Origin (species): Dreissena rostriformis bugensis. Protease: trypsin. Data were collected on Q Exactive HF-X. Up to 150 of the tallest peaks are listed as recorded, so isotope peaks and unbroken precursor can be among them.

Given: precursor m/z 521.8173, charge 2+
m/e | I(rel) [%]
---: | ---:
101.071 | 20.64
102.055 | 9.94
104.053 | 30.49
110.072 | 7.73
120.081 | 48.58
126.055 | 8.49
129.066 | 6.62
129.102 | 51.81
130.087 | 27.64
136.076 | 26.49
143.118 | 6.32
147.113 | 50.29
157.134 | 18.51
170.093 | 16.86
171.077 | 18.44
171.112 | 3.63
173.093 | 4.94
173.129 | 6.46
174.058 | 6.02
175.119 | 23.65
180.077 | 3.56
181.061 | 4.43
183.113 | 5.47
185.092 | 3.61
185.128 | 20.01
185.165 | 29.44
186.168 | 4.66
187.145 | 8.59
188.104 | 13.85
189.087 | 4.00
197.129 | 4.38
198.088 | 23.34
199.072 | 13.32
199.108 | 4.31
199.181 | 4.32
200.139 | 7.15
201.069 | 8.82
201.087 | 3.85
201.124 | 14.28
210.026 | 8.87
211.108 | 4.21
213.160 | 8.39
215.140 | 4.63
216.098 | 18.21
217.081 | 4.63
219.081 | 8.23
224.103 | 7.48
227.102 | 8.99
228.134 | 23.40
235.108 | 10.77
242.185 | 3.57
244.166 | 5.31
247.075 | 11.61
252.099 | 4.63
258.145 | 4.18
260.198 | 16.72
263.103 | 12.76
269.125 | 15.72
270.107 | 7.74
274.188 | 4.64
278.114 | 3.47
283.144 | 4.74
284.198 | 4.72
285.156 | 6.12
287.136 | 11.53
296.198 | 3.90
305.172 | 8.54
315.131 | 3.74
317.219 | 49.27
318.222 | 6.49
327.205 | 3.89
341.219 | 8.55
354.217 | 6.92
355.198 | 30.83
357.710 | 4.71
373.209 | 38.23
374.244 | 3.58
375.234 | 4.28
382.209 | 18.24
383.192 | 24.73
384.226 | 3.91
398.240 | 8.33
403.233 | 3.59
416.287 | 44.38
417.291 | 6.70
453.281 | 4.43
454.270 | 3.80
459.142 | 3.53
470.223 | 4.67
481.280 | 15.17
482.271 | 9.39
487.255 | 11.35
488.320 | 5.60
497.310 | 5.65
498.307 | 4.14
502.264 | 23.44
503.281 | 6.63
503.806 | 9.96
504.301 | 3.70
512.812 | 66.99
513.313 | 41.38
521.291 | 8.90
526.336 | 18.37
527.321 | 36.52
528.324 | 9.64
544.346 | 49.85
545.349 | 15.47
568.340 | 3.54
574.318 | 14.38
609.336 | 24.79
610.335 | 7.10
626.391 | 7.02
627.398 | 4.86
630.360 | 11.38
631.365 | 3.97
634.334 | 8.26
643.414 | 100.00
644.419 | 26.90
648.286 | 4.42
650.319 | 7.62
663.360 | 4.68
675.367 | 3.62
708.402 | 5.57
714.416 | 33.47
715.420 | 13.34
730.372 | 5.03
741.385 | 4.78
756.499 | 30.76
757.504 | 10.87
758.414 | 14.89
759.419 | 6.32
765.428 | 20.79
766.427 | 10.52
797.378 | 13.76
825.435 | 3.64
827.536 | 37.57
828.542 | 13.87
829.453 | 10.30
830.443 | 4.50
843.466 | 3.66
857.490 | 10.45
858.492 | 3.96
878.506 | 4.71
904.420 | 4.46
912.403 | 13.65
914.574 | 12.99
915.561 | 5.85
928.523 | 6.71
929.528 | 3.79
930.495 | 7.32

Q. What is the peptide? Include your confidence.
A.
1) QSALVQVGLK	very high, 99%

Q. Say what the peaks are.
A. {"147.113": "y1+", "260.198": "y2+", "317.219": "y3+", "416.287": "y4+", "544.346": "y5+", "643.414": "y6+", "756.499": "y7+", "827.536": "y8+", "914.574": "y9+", "216.098": "b2+", "287.136": "b3+", "129.102": "y1-H2O+", "130.087": "y1-NH3+", "242.185": "y2-H2O+", "527.321": "y5-NH3+", "626.391": "y6-NH3+", "198.088": "b2-H2O+", "199.072": "b2-NH3+", "269.125": "b3-H2O+", "270.107": "b3-NH3+", "382.209": "b4-H2O+", "383.192": "b4-NH3+", "481.280": "b5-H2O+", "609.336": "b6-H2O+", "708.402": "b7-H2O+", "765.428": "b8-H2O+", "878.506": "b9-H2O+", "101.071": "a1+", "188.104": "a2+", "512.812": "precursor-H2O++", "143.118": "int(GL-CO)", "157.134": "int(AL-CO)", "171.112": "int(GL)", "185.128": "int(AL)", "185.165": "int(LV-CO)", "200.139": "int(VQ-CO)", "213.160": "int(LV)", "228.134": "int(VQ)", "284.198": "int(ALV)", "285.156": "int(QVG)", "327.205": "int(VQV)", "341.219": "int(LVQ)", "384.226": "int(VQVG)", "398.240": "int(QVGL)", "186.168": "int(LV-CO) M+1", "318.222": "y3+ M+1", "417.291": "y4+ M+1", "513.313": "precursor-H2O++ M+1", "528.324": "y5-NH3+ M+1", "545.349": "y5+ M+1", "610.335": "b6-H2O+ M+1", "627.398": "y6-NH3+ M+1", "644.419": "y6+ M+1", "757.504": "y7+ M+1", "766.427": "b8-H2O+ M+1", "828.542": "y8+ M+1"}

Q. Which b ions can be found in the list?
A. b2 and b3.

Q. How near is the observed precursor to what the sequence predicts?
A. theoretical_mz=521.8164; error=+1.7 ppm.

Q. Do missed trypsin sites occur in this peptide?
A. It has none.